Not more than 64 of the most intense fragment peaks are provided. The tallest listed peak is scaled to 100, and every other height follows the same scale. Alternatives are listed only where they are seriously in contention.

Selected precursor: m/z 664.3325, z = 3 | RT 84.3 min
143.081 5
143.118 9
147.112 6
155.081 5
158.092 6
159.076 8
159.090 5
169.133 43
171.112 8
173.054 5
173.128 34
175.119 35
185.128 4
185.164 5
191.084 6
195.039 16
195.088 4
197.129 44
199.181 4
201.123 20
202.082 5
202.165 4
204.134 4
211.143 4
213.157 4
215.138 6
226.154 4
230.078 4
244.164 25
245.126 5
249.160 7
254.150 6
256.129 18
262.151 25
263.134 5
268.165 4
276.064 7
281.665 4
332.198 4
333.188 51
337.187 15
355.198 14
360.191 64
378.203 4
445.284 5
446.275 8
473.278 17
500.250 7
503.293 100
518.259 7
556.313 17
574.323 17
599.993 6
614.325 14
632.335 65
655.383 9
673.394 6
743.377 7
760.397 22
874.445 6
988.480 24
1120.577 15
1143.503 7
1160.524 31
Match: SAPVYITVGDGGNQEGLASR 0.99
PTMs: none
Molecular formula: C84H135N25O31
Calculated monoisotopic mass: 1989.9756 Da
Matched intensity: 79%
Backbone bonds with an ion: 14 of 19
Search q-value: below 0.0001
Species: Glycine max
Residues the ladder does not order: S1-A2, I6-V8, G9-D10
Fragment matches:
- 143.118: internal GL-CO
- 158.092: y1-NH3
- 159.076: b2
- 169.133: internal PV-CO
- 171.112: internal GL
- 173.054: internal GD
- 173.128: internal TV-CO
- 175.119: y1
- 185.128: internal LA
- 197.129: internal PV
- 201.123: internal TV
- 215.138: internal IT
- 230.078: internal GDG
- 245.126: y2-NH3
- 256.129: b3
- 262.151: y2
- 268.165: internal APV
- 333.188: y3
- 337.187: b4-H2O
- 355.198: b4
- 360.191: internal PVY
- 378.203: internal YIT
- 446.275: y4
- 473.278: internal PVYI
- 500.250: b5-H2O
- 503.293: y5
- 518.259: b5
- 574.323: internal PVYIT
- 614.325: y6-H2O
- 632.335: y6
- 673.394: internal PVYITV
- 760.397: y7
- 874.445: y8
- 988.480: y10
- 1143.503: y12-NH3
- 1160.524: y12

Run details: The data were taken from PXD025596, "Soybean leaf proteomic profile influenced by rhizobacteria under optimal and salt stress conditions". The specimen is from Glycine max. Experimental condition: material: leaf; setting: growth chamber, vermiculite; time: 28 days after planting. Peptides were generated by digestion with trypsin. Instrument | Q Exactive HF.